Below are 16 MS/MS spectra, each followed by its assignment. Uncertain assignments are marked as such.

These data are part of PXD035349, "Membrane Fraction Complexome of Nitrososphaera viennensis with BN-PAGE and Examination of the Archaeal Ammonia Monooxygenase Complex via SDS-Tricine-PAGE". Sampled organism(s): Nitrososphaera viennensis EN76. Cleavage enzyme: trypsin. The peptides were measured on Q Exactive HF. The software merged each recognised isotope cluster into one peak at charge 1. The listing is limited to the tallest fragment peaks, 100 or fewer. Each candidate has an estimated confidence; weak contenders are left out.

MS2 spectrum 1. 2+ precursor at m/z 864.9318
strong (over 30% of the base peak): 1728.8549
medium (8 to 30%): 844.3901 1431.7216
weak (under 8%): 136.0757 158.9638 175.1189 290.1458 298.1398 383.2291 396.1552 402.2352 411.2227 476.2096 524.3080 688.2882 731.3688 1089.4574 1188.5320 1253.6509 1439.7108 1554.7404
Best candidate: (+26.02)-VGDIIVFDRPDGEDR
Reliability: fairly confident
Precursor error: +0.7 ppm
Intensity explained: 94%
Neutral mass: 1727.849 Da
Fragment matches:
1728.8549: precursor
1431.7216: y12
844.3901: y7
476.2096: y4
1253.6509: b11
175.1189: y1
290.1458: y2
411.2227: b4
1439.7108: b13
1554.7404: b14
298.1398: b3
524.3080: b5
383.2291: a4
1089.4574: y9-NH3
688.2882: y6
1188.5320: y10-NH3

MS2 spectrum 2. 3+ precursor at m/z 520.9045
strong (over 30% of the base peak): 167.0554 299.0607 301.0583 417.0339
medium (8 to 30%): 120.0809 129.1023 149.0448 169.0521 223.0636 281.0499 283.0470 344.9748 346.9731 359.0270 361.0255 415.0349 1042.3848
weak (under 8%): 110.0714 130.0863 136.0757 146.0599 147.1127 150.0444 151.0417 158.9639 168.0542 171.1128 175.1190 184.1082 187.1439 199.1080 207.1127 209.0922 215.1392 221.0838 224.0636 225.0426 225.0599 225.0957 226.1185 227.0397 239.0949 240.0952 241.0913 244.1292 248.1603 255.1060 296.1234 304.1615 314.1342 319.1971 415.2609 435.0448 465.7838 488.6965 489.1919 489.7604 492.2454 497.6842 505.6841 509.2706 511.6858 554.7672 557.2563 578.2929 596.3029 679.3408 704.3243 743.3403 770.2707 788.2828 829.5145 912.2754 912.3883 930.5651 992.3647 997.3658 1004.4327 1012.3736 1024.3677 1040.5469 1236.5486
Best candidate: DKPTDFNM(+15.99)SW(+3.99)ATK
Reliability: tentative
Neutral mass: 1559.692 Da
Fragment matches:
129.1023: y1-H2O
120.0809: imm. F
226.1185: b2-H2O
596.3029: y5
557.2563: b5
319.1971: y3
147.1127: y1
248.1603: y2
130.0863: y1-NH3
244.1292: b2
743.3403: y6
679.3408: y6-CH4SO
492.2454: y4-NH3
509.2706: y4
578.2929: y5-H2O
704.3243: b6

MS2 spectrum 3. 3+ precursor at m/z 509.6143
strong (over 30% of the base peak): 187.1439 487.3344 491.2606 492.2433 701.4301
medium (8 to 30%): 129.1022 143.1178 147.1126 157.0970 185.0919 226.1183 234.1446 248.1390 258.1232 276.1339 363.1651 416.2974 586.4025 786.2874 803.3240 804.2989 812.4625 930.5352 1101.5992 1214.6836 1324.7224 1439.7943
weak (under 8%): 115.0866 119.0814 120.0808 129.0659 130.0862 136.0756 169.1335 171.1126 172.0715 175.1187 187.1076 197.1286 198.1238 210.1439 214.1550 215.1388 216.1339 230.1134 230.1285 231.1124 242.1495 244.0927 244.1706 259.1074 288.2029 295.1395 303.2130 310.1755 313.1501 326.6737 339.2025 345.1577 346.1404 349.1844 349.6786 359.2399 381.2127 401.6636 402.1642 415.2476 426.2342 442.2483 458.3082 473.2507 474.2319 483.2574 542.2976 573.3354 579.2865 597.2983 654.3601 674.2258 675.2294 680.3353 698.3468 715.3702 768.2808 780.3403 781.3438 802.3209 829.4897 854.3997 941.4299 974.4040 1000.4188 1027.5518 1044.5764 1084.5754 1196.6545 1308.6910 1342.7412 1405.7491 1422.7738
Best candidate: SPQLGNTQDVALRK
Reliability: confident
Precursor error: -0.1 ppm
Intensity explained: 40%
Neutral mass: 1525.821 Da
Fragment matches:
701.4301: y6
487.3344: y4
586.4025: y5
1101.5992: y10
1324.7224: y12-H2O
157.0970: a2
1214.6836: y11
147.1126: y1
129.1022: y1-H2O
1439.7943: y13
185.0919: b2
930.5352: y8
812.4625: y7-NH3
416.2974: y3
426.2342: b4
1342.7412: y12
829.4897: y7
313.1501: b3
680.3353: b7-H2O
597.2983: b6
130.0862: y1-NH3
1084.5754: y10-NH3
1422.7738: y13-NH3
941.4299: b9
1044.5764: y9
1027.5518: y9-NH3
303.2130: y2
698.3468: b7
542.2976: y10-H2O++
295.1395: b3-H2O
339.2025: int(PQL)
244.1706: y4++
483.2574: b5
415.2476: y7++
579.2865: b6-H2O

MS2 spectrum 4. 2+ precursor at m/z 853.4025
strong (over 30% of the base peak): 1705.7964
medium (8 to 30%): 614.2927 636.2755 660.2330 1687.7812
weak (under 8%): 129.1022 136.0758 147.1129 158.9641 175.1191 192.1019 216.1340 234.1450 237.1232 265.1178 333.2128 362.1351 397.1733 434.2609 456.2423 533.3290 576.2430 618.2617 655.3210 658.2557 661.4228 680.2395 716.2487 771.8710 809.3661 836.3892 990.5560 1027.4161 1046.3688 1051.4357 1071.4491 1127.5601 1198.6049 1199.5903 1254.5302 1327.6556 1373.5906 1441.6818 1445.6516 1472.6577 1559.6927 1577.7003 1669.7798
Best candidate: YTDQADASGNKVTVSK plus a sodium ion in place of a proton (+21.982 Da), site not determined
Reliability: fairly confident
Neutral mass: 1704.790 Da
Fragment matches:
1705.7964: precursor
234.1450: y2
1441.6818: y14
136.0758: imm. Y
237.1232: a2
1127.5601: y11
434.2609: y4
716.2487: b6
1472.6577: b14
333.2128: y3
265.1178: b2
129.1022: y1-H2O
655.3210: y13-NH3++
216.1340: y2-H2O
1559.6927: b15
1373.5906: b13
533.3290: y5
1198.6049: y12
1254.5302: b12-H2O
661.4228: y6
990.5560: y10
362.1351: b3-H2O
771.8710: y15++
147.1129: y1

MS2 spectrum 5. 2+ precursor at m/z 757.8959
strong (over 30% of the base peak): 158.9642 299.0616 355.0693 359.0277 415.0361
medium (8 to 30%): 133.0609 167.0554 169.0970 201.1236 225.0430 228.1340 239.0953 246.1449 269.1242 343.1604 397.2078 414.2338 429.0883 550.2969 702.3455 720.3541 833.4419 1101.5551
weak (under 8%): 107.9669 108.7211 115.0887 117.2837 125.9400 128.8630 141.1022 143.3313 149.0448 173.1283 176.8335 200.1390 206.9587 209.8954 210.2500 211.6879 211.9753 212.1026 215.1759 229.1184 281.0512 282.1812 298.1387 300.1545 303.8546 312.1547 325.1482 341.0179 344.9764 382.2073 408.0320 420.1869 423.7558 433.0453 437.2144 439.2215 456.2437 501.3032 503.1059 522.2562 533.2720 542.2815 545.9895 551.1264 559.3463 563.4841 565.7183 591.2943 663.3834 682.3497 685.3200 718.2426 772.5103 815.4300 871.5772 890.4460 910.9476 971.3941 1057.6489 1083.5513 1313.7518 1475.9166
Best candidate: QVDITYIGPNPAIN
Reliability: confident
Precursor error: -0.3 ppm
Intensity explained: 23%
Neutral mass: 1513.777 Da
Fragment matches:
414.2338: y4
1101.5551: b10
133.0609: y1
833.4419: b7
343.1604: b3
269.1242: int(GPN)
228.1340: b2
397.2078: y4-NH3
246.1449: y2
720.3541: b6
702.3455: b6-H2O
282.1812: int(PAI)
200.1390: a2
456.2437: b4
300.1545: y3-NH3
682.3497: y7
1083.5513: b10-H2O
325.1482: b3-H2O
229.1184: y2-NH3
815.4300: b7-H2O
382.2073: int(IGPN)
439.2215: b4-NH3

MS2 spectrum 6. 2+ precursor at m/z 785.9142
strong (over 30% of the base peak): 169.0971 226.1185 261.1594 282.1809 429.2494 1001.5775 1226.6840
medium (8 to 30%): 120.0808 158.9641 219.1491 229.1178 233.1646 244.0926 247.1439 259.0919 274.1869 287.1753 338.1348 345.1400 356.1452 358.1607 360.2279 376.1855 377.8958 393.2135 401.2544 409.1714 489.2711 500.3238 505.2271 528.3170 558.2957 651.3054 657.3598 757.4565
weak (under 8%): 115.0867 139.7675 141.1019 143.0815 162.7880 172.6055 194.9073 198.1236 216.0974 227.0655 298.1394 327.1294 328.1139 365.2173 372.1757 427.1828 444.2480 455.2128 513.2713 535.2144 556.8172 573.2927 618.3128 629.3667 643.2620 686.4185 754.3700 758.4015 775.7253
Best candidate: QDTPQPFAAIVEVR
Reliability: fairly confident
Precursor error: -0.8 ppm
Intensity explained: 25%
Neutral mass: 1569.814 Da
Fragment matches:
1001.5775: y9
1226.6840: y11
120.0808: imm. F
244.0926: b2
345.1400: b3
274.1869: y2
757.4565: y7
686.4185: y6
328.1139: b3-NH3
327.1294: b3-H2O
216.0974: a2
444.2480: y8-NH3++
227.0655: b2-NH3

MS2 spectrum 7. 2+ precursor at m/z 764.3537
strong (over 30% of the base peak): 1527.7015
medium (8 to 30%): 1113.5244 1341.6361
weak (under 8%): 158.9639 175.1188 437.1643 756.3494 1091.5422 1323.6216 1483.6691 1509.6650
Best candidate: ADLDKPATGSSSGGSR + a sodium ion in place of a proton (+21.982 Da) (site open)
Reliability: tentative
Neutral mass: 1526.693 Da
Fragment matches:
1527.7015: precursor
1341.6361: y14
437.1643: b4
1091.5422: y12
175.1188: y1
1323.6216: y14-H2O

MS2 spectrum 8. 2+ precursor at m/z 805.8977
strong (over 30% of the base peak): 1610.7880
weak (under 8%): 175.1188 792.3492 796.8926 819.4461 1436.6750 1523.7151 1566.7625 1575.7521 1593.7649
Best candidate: ATGNPTIDNAVVFNR + a sodium ion in place of a proton (+21.982 Da) (site open)
Reliability: tentative
Neutral mass: 1609.781 Da
Fragment matches:
1610.7880: precursor
792.3492: b8
819.4461: y7
175.1188: y1
796.8926: precursor-H2O++
1436.6750: b14

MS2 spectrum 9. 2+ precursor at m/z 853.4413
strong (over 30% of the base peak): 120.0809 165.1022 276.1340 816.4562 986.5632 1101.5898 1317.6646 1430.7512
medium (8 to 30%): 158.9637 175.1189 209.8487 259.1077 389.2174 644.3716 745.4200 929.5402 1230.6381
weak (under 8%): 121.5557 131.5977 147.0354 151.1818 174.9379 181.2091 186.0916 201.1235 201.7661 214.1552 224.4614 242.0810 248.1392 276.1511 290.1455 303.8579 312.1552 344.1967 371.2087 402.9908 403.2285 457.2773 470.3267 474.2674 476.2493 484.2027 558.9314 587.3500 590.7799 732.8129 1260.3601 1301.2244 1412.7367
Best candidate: FQLSEN(+0.98)GIATGLAIDR
Reliability: confident
Precursor error: -0.1 ppm
Intensity explained: 82%
Neutral mass: 1704.868 Da
Fragment matches:
276.1340: b2
1317.6646: y13
1430.7512: y14
1101.5898: y11
120.0809: imm. F
816.4562: y8
986.5632: y10
1230.6381: y12
745.4200: y7
175.1189: y1
644.3716: y6
929.5402: y9
259.1077: b2-NH3
389.2174: b3
474.2674: y4
290.1455: y2
1412.7367: y14-H2O
403.2285: y3
248.1392: a2
201.1235: int(LS)
476.2493: b4
587.3500: y5
371.2087: b3-H2O

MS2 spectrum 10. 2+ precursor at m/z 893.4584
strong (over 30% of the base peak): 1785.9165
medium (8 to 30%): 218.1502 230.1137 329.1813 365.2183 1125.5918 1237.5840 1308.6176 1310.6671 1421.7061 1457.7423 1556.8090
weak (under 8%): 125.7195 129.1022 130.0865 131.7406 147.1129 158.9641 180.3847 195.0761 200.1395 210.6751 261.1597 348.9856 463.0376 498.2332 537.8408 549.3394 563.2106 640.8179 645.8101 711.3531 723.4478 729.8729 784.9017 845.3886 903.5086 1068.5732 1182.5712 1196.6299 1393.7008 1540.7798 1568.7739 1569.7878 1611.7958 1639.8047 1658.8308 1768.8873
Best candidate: TQVFNAGPSAIEALFAK, carrying a sodium ion in place of a proton (+21.982 Da) at an undetermined site
Reliability: fairly confident
Neutral mass: 1784.902 Da
Fragment matches:
1785.9165: precursor
230.1137: b2
1308.6176: b13
1237.5840: b12
218.1502: y2
1457.7423: y14
1556.8090: y15
1421.7061: b14
1310.6671: y13
365.2183: y3
1125.5918: y11
329.1813: b3
147.1129: y1
1196.6299: y12
129.1022: y1-H2O
1639.8047: b16
1540.7798: a15
1393.7008: a14
1569.7878: b15 13C
1568.7739: b15
130.0865: y1-NH3
549.3394: y5
1068.5732: y10
200.1395: y2-H2O
261.1597: int(LF)

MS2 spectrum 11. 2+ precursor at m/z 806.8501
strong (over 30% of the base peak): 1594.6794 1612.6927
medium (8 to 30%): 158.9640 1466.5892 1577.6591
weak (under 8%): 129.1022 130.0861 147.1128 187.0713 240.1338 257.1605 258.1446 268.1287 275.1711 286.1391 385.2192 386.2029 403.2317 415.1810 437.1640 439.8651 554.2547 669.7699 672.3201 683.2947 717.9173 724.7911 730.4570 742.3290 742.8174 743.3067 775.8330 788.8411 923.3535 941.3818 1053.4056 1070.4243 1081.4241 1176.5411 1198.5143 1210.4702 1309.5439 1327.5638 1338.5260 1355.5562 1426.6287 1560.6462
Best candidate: EGVEKEEEEEQQK, carrying a sodium ion in place of a proton (+21.982 Da) at an undetermined site
Reliability: fairly confident
Neutral mass: 1611.686 Da
Fragment matches:
1612.6927: precursor
1466.5892: b12
1327.5638: y10
1070.4243: y8
129.1022: y1-H2O
742.3290: y12++
258.1446: a3
1338.5260: b11
1198.5143: y9
187.0713: b2
1210.4702: b10
941.3818: y7
147.1128: y1
275.1711: y2
1426.6287: y11
130.0861: y1-NH3
724.7911: b12-H2O++
1309.5439: y10-H2O
669.7699: b11++
286.1391: b3
683.2947: y5
415.1810: b4
1053.4056: y8-NH3
386.2029: y3-NH3
385.2192: y3-H2O
257.1605: y2-H2O
1081.4241: b9
672.3201: b6
403.2317: y3
268.1287: b3-H2O

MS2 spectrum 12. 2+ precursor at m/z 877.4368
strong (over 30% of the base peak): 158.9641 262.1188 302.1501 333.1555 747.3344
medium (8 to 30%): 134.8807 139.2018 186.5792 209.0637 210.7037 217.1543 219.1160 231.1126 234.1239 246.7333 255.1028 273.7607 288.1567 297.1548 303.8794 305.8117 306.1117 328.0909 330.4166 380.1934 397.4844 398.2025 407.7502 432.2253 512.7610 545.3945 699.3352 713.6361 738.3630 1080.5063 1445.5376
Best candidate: NFAVIEGYIPADMEGK
Reliability: leaning
Neutral mass: 1752.859 Da
Fragment matches:
747.3344: y7
333.1555: b3
262.1188: b2
432.2253: b4
1080.5063: y10
234.1239: a2
738.3630: y14-NH3++

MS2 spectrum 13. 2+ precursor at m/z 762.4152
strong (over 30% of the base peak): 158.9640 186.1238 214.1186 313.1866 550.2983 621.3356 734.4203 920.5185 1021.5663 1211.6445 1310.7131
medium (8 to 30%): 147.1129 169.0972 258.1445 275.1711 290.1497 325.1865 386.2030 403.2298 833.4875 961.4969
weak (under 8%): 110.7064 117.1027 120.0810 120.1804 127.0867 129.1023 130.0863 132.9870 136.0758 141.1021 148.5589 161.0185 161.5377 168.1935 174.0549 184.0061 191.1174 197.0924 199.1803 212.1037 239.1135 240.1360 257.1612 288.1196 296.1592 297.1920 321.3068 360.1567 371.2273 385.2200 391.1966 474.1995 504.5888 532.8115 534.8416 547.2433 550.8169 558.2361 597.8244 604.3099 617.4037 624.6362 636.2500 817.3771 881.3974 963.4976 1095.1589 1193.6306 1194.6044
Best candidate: NVVW(+3.99)TSVLAFQQK
Reliability: fairly confident
Precursor error: +1.0 ppm
Intensity explained: 73%
Neutral mass: 1522.816 Da
Fragment matches:
214.1186: b2
186.1238: a2
1211.6445: y10
1021.5663: y9
734.4203: y6
313.1866: b3
621.3356: y5
1310.7131: y11
550.2983: y4
920.5185: y8
290.1497: int(VW(+3.99))
833.4875: y7
403.2298: y3
386.2030: y3-NH3
275.1711: y2
258.1445: y2-NH3
147.1129: y1
120.0810: imm. F
385.2200: y3-H2O
1194.6044: y10-NH3
129.1023: y1-H2O
257.1612: y2-H2O
296.1592: b3-NH3
1193.6306: y10-H2O
604.3099: b5
391.1966: int(VW(+3.99)T)
197.0924: b2-NH3
130.0863: y1-NH3
371.2273: int(SVLA)

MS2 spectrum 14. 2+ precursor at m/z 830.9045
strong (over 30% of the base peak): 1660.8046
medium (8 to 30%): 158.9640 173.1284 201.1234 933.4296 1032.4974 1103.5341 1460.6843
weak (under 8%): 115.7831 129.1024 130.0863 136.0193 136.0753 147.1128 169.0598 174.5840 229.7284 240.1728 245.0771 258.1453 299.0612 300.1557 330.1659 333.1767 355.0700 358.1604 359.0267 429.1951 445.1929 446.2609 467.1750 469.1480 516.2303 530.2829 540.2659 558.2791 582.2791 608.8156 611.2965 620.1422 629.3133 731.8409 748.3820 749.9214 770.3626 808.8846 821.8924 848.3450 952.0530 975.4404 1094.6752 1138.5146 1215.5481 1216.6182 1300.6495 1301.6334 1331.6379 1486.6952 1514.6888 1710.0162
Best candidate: none found
Neutral mass: 1659.794 Da

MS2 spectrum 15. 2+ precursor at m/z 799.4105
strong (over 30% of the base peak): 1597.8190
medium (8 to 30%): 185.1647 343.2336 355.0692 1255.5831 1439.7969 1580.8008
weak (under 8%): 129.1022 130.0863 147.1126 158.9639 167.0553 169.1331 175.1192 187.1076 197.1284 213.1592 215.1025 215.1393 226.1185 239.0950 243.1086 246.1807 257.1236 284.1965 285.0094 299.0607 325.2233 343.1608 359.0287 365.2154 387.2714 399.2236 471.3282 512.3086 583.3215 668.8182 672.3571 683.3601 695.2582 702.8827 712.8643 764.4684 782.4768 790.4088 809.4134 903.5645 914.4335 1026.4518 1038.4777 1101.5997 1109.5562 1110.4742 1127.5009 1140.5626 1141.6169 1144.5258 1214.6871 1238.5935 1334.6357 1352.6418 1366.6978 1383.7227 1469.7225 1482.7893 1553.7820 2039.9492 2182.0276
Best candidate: DVQNTDFALTKPVK with a sodium ion in place of a proton (+21.982 Da); the site is not settled
Reliability: fairly confident
Neutral mass: 1596.806 Da
Fragment matches:
1597.8190: precursor
1255.5831: b11
343.2336: y3
187.1076: a2
1482.7893: y13
129.1022: y1-H2O
1383.7227: y12
147.1126: y1
1352.6418: b12
790.4088: precursor-H2O++
695.2582: b6
215.1025: b2
1127.5009: b10
1366.6978: y12-NH3
1141.6169: y10
130.0863: y1-NH3
1334.6357: b12-H2O
903.5645: y8
325.2233: y3-H2O
683.3601: y12-H2O++
343.1608: b3
471.3282: y4
246.1807: y2
1110.4742: b10-NH3
1026.4518: b9

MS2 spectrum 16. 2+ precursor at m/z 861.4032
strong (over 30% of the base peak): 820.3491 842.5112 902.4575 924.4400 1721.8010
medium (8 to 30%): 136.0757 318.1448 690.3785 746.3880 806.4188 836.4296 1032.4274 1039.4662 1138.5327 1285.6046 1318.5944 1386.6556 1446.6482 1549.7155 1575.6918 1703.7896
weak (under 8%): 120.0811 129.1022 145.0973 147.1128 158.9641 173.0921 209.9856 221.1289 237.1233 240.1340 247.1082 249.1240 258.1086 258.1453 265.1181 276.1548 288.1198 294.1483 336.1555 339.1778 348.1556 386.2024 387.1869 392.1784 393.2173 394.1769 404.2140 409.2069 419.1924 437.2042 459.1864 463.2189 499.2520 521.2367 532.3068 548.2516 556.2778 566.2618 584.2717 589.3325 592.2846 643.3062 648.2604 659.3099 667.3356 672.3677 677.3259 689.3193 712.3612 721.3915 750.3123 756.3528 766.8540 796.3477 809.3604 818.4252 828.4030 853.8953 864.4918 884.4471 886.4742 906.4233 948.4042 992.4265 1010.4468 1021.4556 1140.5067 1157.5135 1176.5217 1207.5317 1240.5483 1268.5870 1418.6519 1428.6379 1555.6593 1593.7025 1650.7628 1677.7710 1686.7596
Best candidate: ATYTFVDPDTGKQEK with a sodium ion in place of a proton (+21.982 Da); the site is not settled
Reliability: fairly confident
Neutral mass: 1720.792 Da
Fragment matches:
1721.8010: precursor
820.3491: b7
902.4575: y8
136.0757: imm. Y
1386.6556: y12
1549.7155: y13
1285.6046: y11
1032.4274: b9
690.3785: y6
1039.4662: y9
1318.5944: b12
318.1448: b3-H2O
1138.5327: y10
1575.6918: b14
1446.6482: b13
1650.7628: y14
419.1924: b4-H2O
258.1453: y2-H2O
566.2618: b5-H2O
387.1869: y3-NH3
173.0921: b2
237.1233: int(TY-CO)
1428.6379: b13-H2O
437.2042: b4
276.1548: y2
265.1181: int(TY)
386.2024: y3-H2O
129.1022: y1-H2O
147.1128: y1
404.2140: y3
584.2717: b5
145.0973: a2
884.4471: y8-H2O
643.3062: y11++
766.8540: y13-NH3++
589.3325: y5
672.3677: y6-H2O
336.1555: b3
499.2520: int(PDTGK)
249.1240: int(TF)
1021.4556: y9-H2O
247.1082: int(TY-H2O)
1418.6519: a13
120.0811: imm. F
221.1289: int(TF-CO)
1268.5870: y11-NH3
556.2778: a5
409.2069: a4
532.3068: y4
258.1086: int(QE)